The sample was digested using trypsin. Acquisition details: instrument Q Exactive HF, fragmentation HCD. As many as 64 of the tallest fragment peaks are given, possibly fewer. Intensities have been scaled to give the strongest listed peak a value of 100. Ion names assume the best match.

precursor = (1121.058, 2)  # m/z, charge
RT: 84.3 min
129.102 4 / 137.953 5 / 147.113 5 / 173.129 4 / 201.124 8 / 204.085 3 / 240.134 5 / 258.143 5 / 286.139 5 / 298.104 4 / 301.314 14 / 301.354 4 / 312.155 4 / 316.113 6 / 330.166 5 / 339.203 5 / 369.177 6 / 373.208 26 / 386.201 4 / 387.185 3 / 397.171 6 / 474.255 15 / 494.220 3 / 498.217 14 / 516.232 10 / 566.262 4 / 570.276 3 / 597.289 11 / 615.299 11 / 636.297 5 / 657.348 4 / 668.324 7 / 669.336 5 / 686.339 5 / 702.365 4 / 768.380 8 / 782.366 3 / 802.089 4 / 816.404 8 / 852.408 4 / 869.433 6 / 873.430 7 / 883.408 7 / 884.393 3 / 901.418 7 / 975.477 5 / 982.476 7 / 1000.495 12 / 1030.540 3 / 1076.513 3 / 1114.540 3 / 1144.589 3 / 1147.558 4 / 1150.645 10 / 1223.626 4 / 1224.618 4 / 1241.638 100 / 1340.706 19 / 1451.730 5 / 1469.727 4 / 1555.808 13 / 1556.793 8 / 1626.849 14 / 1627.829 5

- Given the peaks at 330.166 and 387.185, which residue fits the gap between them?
  Gap: 57.019 | Match: glycine (G) | Residue mass: 57.021

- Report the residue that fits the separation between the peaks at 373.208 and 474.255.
  The peaks are 101.047 apart, matching threonine (T) with residue mass 101.048.

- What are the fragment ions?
  y11: 1241.638
y3: 373.208
y12: 1340.706
y4: 474.255
b5-H2O: 498.217
y15: 1626.849
y14: 1555.808
b10: 1000.495
b6-H2O: 597.289
b6: 615.299
b5: 516.232
b2: 201.124
y7: 816.404
b9: 901.418
a9: 873.430
b10-H2O: 982.476
b7-H2O: 668.324
b9-H2O: 883.408
internal EGE: 316.113
b4-H2O: 369.177
internal GEV: 286.139
y1: 147.113
b3: 330.166
y2-H2O: 258.143
b7: 686.339
y13-NH3: 1451.730
a2: 173.129
internal EGE-H2O: 298.104
b3-H2O: 312.155
y11-NH3: 1224.618
internal VASQ: 386.201
y6: 702.365
y1-H2O: 129.102
y11-H2O: 1223.626
b4: 387.185
b9-NH3: 884.393
y9: 1030.540
y10: 1144.589

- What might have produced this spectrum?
  SLEGEVASQVPNTLNEVTPEK [strong]

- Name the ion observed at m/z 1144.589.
  m/z 1144.589 represents y10, namely the last 10 residues (NTLNEVTPEK), charge 1+.